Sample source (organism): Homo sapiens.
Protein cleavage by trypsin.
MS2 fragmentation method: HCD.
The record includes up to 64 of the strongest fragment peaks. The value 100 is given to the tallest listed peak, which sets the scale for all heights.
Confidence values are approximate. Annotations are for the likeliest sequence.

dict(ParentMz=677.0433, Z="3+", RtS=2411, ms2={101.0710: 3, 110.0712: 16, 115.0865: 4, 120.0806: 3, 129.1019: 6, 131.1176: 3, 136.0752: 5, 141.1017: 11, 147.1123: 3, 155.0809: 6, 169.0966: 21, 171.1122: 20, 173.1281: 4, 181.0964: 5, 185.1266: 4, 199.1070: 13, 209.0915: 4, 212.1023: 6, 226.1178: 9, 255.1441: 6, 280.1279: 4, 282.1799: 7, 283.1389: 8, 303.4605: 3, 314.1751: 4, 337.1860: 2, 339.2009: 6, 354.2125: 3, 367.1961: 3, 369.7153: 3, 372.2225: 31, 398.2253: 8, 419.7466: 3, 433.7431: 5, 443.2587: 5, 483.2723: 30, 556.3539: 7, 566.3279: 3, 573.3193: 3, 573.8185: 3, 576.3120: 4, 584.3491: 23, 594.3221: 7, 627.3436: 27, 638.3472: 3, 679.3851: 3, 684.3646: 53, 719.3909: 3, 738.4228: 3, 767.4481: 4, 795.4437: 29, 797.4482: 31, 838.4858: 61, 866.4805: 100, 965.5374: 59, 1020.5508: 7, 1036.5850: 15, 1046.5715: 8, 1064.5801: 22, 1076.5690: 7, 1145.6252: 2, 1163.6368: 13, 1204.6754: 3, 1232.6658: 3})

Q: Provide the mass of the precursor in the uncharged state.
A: 2028.108 Da = 3 × (m/z − 1.00728).

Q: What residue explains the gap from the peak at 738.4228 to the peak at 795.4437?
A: A gap of 57.0209 fits glycine (G), residue mass 57.0215.

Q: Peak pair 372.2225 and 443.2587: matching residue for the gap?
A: They sit 71.0362 apart, and that matches alanine (A) (residue mass 71.0371).

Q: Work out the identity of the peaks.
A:
- 101.0710: imm. Q
- 129.1019: y1-H2O
- 141.1017: int(AP-CO)
- 147.1123: y1
- 155.0809: int(PG)
- 169.0966: int(AP)
- 171.1122: int(LG)
- 181.0964: int(PT-H2O)
- 185.1266: int(AL)
- 199.1070: int(PT)
- 212.1023: int(PGG)
- 226.1178: int(PQ)
- 282.1799: int(PAL)
- 283.1389: int(GAPG)
- 314.1751: y6++
- 339.2009: int(PALG)
- 354.2125: y3-H2O
- 367.1961: int(APTP)
- 369.7153: b8++
- 372.2225: y3
- 398.2253: b9++
- 433.7431: b10++
- 443.2587: y4
- 483.2723: y10++
- 556.3539: a6
- 573.3193: y12-H2O++
- 573.8185: y12-H2O++ 13C
- 584.3491: b6
- 627.3436: y6
- 684.3646: y7
- 738.4228: b8
- 767.4481: a9
- 795.4437: b9
- 797.4482: y8
- 838.4858: a10
- 866.4805: b10
- 965.5374: y10
- 1036.5850: a12
- 1046.5715: b12-H2O
- 1064.5801: b12
- 1145.6252: y12-H2O
- 1163.6368: y12
- 1204.6754: a14
- 1232.6658: b14

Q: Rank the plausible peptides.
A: LRSVGAPGGAPTPALGPSAPQK [confident]

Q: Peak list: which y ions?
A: y1, y3, y4, y6, y7, y8, y10 and y12.